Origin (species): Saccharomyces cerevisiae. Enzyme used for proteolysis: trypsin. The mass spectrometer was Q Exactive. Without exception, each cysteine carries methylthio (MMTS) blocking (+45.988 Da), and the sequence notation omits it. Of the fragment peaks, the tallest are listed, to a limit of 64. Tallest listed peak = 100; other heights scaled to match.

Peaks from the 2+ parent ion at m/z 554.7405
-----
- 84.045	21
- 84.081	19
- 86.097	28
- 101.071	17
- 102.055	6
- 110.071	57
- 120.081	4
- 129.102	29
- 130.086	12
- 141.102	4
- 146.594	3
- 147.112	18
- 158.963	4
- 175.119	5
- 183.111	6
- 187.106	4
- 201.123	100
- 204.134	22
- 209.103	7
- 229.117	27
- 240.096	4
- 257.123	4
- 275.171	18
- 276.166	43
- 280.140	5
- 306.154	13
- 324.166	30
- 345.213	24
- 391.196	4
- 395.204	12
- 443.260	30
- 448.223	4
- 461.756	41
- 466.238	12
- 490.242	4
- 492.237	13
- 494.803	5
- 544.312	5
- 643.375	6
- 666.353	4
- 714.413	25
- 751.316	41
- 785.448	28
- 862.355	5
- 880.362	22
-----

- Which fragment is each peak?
  y1 +R 175.119, y2 +T 276.166, y3 +D 391.196, y4 +T 492.237, y7 +GSD 751.316, y8 +E 880.362, b2 +DL 229.117, y8-H2O 862.355, a2 201.123, immonium E-H2O 84.045, immonium L/I 86.097, immonium E 102.055

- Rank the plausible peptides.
  DLEGSDTDTR [secure, 99%]

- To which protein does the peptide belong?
  Importin alpha re-exporter (CSE1, P33307), residues 368 to 377.

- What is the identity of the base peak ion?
  At m/z 201.123 the ion is a2, which denotes the first 2 residues (DL), charge 1+, minus CO.

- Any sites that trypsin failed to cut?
  It has none.

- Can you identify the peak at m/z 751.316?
  The peak at m/z 751.316 comes from y7, that is, the last 7 residues (GSDTDTR), charge 1+.